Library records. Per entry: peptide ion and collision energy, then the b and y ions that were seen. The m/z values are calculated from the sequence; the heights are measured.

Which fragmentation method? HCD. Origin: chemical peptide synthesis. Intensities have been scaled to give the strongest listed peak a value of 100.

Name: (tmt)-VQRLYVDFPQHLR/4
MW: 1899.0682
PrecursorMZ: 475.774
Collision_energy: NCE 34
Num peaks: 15
175.119 6 y1
213.135 4 y3^2
288.203 6 y2
307.203 2 b3^2
325.690 11 y5^2
363.745 2 b4^2
399.224 5 y6^2
425.262 19 y3
445.276 6 b5^2
494.811 5 b6^2
552.324 100 b7^2
553.320 24 y4
625.858 25 b8^2
650.373 8 y5
738.414 3 b10^2

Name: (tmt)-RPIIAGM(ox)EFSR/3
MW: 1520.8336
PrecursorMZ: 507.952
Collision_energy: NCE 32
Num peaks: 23
175.119 92 y1
193.639 23 b1^2
262.151 16 y2
298.708 20 b3^2
343.152 8 y5^2
355.250 39 b4^2
371.663 5 y6^2
386.271 16 b1
390.768 49 b5^2
407.182 5 y7^2
409.219 87 y3
419.279 43 b6^2
492.797 41 b7^2
538.262 61 y4
557.318 100 b8^2
596.408 7 b3
630.852 38 b9^2
674.368 38 b10^2
685.297 7 y5
742.319 39 y6
780.529 7 b5
813.356 67 y7
926.440 20 y8

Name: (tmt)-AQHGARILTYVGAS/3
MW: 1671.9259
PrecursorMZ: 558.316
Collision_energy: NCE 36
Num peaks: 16
106.050 14 y1
177.087 9 y2
234.108 2 y3
301.207 4 b1
333.177 1 y4
425.746 5 b6^2
429.266 5 b2
482.288 2 b7^2
538.830 9 b8^2
566.325 2 b3
589.354 55 b9^2
670.885 100 b10^2
720.420 22 b11^2
748.930 73 b12^2
784.449 4 b13^2
1177.700 2 b9